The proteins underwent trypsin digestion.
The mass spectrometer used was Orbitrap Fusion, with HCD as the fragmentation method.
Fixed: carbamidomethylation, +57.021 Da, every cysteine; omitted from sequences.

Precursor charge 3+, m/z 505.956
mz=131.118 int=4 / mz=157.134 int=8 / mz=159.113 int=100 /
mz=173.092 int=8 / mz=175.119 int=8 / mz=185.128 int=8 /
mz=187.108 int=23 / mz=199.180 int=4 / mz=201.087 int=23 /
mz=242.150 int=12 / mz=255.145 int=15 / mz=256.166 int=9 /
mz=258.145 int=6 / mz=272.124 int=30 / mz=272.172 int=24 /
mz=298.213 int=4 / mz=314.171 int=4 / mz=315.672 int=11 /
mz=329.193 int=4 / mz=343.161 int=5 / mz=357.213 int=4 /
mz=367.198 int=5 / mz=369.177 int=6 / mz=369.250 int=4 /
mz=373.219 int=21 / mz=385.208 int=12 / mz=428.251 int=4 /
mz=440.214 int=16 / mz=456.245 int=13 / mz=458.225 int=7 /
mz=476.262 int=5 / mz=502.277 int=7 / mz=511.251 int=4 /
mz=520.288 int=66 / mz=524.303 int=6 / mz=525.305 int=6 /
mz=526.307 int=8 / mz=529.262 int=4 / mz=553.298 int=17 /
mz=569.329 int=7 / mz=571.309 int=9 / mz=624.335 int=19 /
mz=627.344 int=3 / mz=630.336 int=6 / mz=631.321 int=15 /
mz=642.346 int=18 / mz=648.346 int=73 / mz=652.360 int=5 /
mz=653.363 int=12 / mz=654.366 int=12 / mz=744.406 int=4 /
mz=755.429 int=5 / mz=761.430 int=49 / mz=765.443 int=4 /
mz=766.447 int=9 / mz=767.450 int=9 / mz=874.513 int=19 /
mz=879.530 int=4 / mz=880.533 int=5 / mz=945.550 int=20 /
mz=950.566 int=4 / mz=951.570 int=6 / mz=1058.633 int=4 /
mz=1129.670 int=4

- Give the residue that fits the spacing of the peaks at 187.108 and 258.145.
  It works out to 71.037, which fits alanine (A) (residue mass 71.037).

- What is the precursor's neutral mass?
  It comes to 1514.846 Da, via (m/z − 1.00728) × 3.

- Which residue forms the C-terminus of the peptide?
  Arginine, R.

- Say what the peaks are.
  175.119,y1 +R
272.172,y2 +P
373.219,y3 +T
520.288,y4 +F
648.346,y5 +Q
761.430,y6 +L
874.513,y7 +I
945.550,y8 +A
1058.633,y9 +L
1129.670,y10 +A
187.108,b2 +SV
258.145,b3 +A
458.225,b5 +EA
571.309,b6 +L
642.346,b7 +A
755.429,b8 +I
255.145,y2-NH3
502.277,y4-H2O
630.336,y5-H2O
631.321,y5-NH3
315.672,y5-H2O++
744.406,y6-NH3
369.177,b4-H2O
440.214,b5-H2O
553.298,b6-H2O
624.335,b7-H2O
159.113,a2
157.134,int AL-CO
173.092,int AE-CO
185.128,int AL
201.087,int AE
242.150,int LQ
256.166,int ALA
272.124,int AEA
298.213,int LAI
314.171,int EAL
369.250,int ALAI
385.208,int AEAL

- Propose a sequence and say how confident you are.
  SVAEALAILQFTPR, 99%

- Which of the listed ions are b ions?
  b2, b3, b5, b6, b7 and b8.

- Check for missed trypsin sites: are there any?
  None.